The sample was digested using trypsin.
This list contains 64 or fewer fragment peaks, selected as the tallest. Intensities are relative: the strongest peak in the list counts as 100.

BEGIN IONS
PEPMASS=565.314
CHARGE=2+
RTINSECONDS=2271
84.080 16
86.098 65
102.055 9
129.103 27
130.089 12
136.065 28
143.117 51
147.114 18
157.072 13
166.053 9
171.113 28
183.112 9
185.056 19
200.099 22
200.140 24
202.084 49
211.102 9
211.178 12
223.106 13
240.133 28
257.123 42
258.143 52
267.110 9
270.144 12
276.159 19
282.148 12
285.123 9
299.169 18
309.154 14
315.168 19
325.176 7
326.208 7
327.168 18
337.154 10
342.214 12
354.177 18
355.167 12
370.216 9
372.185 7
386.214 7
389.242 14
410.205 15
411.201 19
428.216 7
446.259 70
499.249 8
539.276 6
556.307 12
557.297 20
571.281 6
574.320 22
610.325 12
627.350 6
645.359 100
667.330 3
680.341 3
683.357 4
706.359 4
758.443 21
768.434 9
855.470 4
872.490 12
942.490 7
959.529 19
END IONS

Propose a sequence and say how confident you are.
{"GLSNIAQGLEK": "99%"}

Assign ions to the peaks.
645.359 y6, 446.259 y4, 86.098 Imm-L/I, 258.143 b3, 143.117 a2, 202.084 internal SN, 257.123 internal AQG, 240.133 b3-H2O, 171.113 b2, 129.103 y1-H2O, 574.320 y5, 758.443 y7, 557.297 y5-NH3, 315.168 internal LSN, 959.529 y9, 276.159 y2, 299.169 internal NIA, 147.114 y1, 354.177 b4-H2O, 84.080 Imm-K-NH3, 389.242 y3, 130.089 y1-NH3, 355.167 b4-NH3, 556.307 b6, 872.490 y8, 102.055 Imm-E, 370.216 internal IAQG, 372.185 b4, 428.216 y8-NH3(2+), 942.490 y9-NH3, 539.276 b6-NH3, 627.350 y6-H2O, 855.470 y8-NH3, 667.330 b7-NH3

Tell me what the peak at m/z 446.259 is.
It is y4 at m/z 446.259: the last 4 residues (GLEK), charge 1+.

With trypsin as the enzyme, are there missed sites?
No site was missed.

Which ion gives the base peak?
Assignment for m/z 645.359: y6, i.e. the last 6 residues (AQGLEK), charge 1+.